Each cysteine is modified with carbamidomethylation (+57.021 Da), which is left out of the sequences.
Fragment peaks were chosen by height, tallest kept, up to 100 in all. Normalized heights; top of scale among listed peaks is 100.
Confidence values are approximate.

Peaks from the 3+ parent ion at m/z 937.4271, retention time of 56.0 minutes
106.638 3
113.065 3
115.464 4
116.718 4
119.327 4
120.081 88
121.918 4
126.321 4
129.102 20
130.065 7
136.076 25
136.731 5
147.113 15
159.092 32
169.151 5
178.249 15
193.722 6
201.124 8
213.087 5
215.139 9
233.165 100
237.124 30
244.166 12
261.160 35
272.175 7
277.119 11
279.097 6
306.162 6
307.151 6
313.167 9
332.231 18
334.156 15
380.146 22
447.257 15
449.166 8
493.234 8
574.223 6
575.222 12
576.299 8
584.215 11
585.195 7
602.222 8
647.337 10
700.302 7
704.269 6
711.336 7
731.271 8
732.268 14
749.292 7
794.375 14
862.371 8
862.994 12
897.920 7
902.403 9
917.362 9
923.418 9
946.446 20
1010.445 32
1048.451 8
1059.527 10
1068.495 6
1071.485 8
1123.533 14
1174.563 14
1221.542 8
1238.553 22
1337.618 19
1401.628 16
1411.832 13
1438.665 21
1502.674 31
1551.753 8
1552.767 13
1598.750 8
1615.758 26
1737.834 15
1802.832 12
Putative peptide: LFEGDNWFWLTYDISEM[Oxidation]AEDGKK
Certainty: 99%
Modifications: oxidation on M17
Formula: C129H180N28O41S
Theoretical neutral mass: 2809.2581 Da
Precursor error: +0.5 ppm
Explained intensity: 71%
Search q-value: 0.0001
Ions assigned:
147.113: y1
332.231: y3
447.257: y4
576.299: y5
647.337: y6
794.375: y7
923.418: y8
1010.445: y9
1123.533: y10
1238.553: y11
1401.628: y12
1502.674: y13
1615.758: y14
261.160: b2
862.371: b7
129.102: y1-H2O
946.446: y9-CH4SO
1059.527: y10-CH4SO
1174.563: y11-CH4SO
1221.542: y11-NH3
1337.618: y12-CH4SO
1438.665: y13-CH4SO
1551.753: y14-CH4SO
1598.750: y14-NH3
1737.834: y15-CH4SO
233.165: a2
201.124: int IS
215.139: int LT
277.119: int FE
279.097: int YD
306.162: int WF-CO
334.156: int WF
380.146: int TYD
449.166: int FEGD
493.234: int LTYD
120.081: F immonium
136.076: Y immonium
159.092: W immonium
1552.767: y14-CH4SO isotope

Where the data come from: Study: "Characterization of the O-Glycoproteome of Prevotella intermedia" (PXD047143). Source organism: Prevotella intermedia ATCC 25611 = DSM 20706. Digestion of the proteins employed trypsin. Note that the instrument was Orbitrap Fusion Lumos.